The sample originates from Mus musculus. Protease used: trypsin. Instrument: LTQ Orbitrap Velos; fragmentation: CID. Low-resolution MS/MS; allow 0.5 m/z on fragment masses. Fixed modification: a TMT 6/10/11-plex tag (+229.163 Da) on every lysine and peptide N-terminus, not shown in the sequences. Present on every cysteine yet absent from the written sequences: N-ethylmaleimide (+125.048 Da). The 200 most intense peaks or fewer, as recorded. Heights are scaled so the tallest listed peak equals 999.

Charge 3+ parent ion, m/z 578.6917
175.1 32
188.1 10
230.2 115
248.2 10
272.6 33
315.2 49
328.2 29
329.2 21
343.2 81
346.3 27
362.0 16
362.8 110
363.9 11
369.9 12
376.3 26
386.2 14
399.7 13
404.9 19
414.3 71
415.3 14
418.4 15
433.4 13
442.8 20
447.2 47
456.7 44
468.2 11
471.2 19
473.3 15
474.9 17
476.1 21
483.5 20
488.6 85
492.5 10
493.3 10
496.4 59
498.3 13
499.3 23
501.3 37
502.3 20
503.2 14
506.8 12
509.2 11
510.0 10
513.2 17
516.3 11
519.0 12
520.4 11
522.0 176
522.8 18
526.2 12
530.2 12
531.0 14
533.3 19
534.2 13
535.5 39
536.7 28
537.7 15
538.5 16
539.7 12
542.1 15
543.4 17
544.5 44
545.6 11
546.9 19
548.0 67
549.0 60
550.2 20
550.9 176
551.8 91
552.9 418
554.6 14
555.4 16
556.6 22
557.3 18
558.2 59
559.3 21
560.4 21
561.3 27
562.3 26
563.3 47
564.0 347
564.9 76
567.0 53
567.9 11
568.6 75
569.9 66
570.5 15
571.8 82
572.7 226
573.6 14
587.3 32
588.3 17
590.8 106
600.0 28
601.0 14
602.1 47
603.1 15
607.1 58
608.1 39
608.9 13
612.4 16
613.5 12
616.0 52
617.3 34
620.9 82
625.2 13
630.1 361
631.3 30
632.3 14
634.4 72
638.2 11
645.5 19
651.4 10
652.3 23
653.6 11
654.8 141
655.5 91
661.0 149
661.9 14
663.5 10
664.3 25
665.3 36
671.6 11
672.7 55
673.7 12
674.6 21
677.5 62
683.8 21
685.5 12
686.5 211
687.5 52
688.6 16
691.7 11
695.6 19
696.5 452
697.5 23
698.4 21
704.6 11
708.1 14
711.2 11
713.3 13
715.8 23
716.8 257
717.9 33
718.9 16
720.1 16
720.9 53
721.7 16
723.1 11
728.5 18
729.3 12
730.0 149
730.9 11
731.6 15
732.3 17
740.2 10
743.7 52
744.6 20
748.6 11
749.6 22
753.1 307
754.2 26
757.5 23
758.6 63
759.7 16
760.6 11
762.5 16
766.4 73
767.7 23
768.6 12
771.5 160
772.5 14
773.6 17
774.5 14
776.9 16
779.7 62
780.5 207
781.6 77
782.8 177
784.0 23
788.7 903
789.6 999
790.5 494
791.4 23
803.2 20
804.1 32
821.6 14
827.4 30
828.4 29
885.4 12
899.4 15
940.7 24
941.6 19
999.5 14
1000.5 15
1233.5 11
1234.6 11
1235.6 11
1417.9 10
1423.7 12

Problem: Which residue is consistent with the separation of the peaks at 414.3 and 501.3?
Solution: Observed 87.0, residue mass 87.0, matched to serine (S).

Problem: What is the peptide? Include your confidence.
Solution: IASELKGTISTR, 99%

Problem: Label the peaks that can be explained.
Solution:
y1+: 175.1
a1+: 315.2
b1+: 343.2
b2+: 414.3
b2+ isotope: 415.3
y7++: 496.4
b3+: 501.3
b6++: 550.9
y8++: 552.9
p-H2O+++: 572.7
b8-H2O++: 620.9
b8++: 630.1
y6+: 634.4
y10++: 661.0
b9++: 686.5
y11++: 696.5
b10++: 730.0
b11-H2O++: 771.5
b11++: 780.5

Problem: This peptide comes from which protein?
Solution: Perilipin-1 (Plin1, Q8CGN5), residues 112 to 123.

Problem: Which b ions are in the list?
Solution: b1, b2, b3, b6, b8, b9, b10 and b11.

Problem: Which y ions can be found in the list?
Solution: y1, y6, y7, y8, y10 and y11.